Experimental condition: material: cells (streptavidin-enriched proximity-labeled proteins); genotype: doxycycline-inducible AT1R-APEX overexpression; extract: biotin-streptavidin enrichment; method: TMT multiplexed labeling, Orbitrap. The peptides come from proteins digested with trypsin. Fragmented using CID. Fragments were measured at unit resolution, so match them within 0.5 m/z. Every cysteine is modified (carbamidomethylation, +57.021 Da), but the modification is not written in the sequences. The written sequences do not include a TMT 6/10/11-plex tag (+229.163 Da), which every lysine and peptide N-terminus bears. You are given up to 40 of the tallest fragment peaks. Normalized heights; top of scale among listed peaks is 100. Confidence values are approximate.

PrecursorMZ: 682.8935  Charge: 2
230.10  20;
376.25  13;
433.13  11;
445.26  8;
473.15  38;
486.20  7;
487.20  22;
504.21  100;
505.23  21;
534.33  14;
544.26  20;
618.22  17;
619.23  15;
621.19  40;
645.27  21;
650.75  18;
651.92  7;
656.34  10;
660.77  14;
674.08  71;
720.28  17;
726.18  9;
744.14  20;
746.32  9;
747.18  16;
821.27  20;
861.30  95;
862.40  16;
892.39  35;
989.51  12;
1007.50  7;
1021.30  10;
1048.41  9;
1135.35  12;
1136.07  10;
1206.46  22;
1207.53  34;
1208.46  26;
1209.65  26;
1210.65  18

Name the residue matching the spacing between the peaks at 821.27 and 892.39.
The gap equals 71.12 and corresponds to alanine (A), which has a residue mass of 71.04.

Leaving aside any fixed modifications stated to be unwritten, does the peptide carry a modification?
Nope.

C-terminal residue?
Lysine, symbol K.

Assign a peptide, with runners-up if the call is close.
NEATVSTGK (very high)

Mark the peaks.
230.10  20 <unassigned>;
376.25  13 <y1>;
433.13  11 <y2>;
445.26  8 <a2>;
473.15  38 <b2>;
486.20  7 <unassigned>;
487.20  22 <unassigned>;
504.21  100 <unassigned>;
505.23  21 <unassigned>;
534.33  14 <y3>;
544.26  20 <b3>;
618.22  17 <unassigned>;
619.23  15 <unassigned>;
621.19  40 <y4>;
645.27  21 <b4>;
650.75  18 <unassigned>;
651.92  7 <unassigned>;
656.34  10 <unassigned>;
660.77  14 <unassigned>;
674.08  71 <precursor-H2O^2>;
720.28  17 <y5>;
726.18  9 <b5-H2O>;
744.14  20 <b5>;
746.32  9 <unassigned>;
747.18  16 <unassigned>;
821.27  20 <y6>;
861.30  95 <unassigned>;
862.40  16 <unassigned>;
892.39  35 <y7>;
989.51  12 <b8>;
1007.50  7 <unassigned>;
1021.30  10 <y8>;
1048.41  9 <unassigned>;
1135.35  12 <unassigned>;
1136.07  10 <unassigned>;
1206.46  22 <unassigned>;
1207.53  34 <unassigned>;
1208.46  26 <unassigned>;
1209.65  26 <unassigned>;
1210.65  18 <unassigned>

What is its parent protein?
HBS1-like protein (HBS1L, Q9Y450), residues 132 to 140.